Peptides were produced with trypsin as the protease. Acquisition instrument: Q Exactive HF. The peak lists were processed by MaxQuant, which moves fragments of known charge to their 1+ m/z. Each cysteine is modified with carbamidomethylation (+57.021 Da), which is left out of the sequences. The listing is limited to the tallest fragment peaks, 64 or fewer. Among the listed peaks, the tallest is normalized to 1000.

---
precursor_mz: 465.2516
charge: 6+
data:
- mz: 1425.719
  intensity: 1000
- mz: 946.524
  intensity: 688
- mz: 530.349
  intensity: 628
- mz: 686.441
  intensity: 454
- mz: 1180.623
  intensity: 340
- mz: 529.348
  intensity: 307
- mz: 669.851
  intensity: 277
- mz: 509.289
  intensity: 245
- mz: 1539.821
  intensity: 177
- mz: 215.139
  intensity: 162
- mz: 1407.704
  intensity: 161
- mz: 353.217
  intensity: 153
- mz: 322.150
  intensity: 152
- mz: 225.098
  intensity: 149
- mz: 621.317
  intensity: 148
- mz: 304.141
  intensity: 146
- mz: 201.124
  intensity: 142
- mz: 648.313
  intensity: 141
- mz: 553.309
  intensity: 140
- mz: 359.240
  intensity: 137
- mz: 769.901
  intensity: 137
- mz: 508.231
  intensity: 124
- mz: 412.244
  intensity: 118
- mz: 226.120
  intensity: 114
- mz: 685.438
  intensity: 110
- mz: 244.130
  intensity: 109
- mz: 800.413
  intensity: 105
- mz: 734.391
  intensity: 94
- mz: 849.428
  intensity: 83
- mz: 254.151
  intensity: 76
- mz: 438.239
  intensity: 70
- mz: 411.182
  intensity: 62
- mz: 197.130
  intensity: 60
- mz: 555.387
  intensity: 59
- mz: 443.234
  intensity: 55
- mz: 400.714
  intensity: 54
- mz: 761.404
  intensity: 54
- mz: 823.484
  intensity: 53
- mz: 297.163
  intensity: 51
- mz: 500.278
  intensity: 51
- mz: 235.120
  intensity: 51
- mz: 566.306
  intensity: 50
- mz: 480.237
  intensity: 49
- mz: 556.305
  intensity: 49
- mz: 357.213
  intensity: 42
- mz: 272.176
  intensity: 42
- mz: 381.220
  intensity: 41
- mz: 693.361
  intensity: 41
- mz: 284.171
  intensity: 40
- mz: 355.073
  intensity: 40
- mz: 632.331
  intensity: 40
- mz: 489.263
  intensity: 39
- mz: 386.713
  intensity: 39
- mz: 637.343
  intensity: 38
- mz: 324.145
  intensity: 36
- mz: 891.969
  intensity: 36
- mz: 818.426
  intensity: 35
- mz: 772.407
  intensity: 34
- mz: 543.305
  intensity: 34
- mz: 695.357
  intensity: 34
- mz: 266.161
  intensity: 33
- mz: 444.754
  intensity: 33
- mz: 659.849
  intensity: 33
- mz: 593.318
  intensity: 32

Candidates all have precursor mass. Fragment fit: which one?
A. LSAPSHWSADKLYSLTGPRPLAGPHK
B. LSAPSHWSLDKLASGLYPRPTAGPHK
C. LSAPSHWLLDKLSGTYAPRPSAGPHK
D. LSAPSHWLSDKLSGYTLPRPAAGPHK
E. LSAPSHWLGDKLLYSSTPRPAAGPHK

Which one? C, LSAPSHWLLDKLSGTYAPRPSAGPHK.

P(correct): 0.99
Fragment matches:
201.124 → b2
225.098 → internal SH
226.120 → internal AGP
235.120 → internal PH
244.130 → internal DK
254.151 → b3-H2O
266.161 → y2-H2O
284.171 → y2
304.141 → internal PSH-H2O
322.150 → internal PSH
324.145 → internal HW
357.213 → internal LDK
381.220 → y3
438.239 → y4
500.278 → y10-H2O^2
508.231 → internal PSHW
509.289 → y5
556.305 → y16^3
566.306 → internal PRPSAG
621.317 → internal PSHWL
632.331 → y18^3
669.851 → y13^2
693.361 → y7
761.404 → y15-NH3^2
769.901 → y15^2
946.524 → y9
1180.623 → y11
1407.704 → y14-H2O
1425.719 → y14